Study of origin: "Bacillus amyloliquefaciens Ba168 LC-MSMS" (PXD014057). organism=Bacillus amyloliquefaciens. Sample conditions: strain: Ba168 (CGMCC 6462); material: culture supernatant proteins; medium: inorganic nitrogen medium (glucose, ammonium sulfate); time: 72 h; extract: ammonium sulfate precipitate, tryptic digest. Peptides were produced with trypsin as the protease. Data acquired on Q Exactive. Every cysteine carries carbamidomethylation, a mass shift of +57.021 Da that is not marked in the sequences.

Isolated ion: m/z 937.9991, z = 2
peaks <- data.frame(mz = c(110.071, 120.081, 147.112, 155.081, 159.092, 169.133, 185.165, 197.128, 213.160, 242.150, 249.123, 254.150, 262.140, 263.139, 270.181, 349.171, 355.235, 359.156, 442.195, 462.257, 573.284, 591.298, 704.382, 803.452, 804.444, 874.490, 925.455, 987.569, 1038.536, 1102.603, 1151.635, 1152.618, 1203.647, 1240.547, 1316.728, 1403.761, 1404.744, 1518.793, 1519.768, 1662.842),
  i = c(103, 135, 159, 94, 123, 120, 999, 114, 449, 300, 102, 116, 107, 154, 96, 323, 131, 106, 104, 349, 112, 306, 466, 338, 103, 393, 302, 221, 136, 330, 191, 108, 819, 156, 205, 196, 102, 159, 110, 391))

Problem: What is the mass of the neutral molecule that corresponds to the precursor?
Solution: 1873.984 Da, which is the difference m/z − 1.00728 multiplied by 2.

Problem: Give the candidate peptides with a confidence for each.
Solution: {"LVGSDSLTDLAVLEISDK": "99%"}

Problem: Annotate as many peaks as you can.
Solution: y1 = 147.112, a2 = 185.165, b2 = 213.160, y2 = 262.140, b3 = 270.181, y3 = 349.171, internal-VGSD = 359.156, y4 = 462.257, y5-H2O = 573.284, y5 = 591.298, y6 = 704.382, y7 = 803.452, y8 = 874.490, y9 = 987.569, y10 = 1102.603, y11 = 1203.647, y12 = 1316.728, y13 = 1403.761, y14 = 1518.793, y16 = 1662.842

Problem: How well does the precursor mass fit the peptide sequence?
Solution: The calculated m/z equals 938.0015; accordingly, the error equals -2.6 ppm.

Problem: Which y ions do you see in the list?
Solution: y1, y2, y3, y4, y5, y6, y7, y8, y9, y10, y11, y12, y13, y14 and y16.

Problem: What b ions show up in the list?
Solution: b2 and b3.

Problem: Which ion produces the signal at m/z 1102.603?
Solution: The peak at m/z 1102.603 is the ion y10, which here means the last 10 residues (DLAVLEISDK), charge 1+.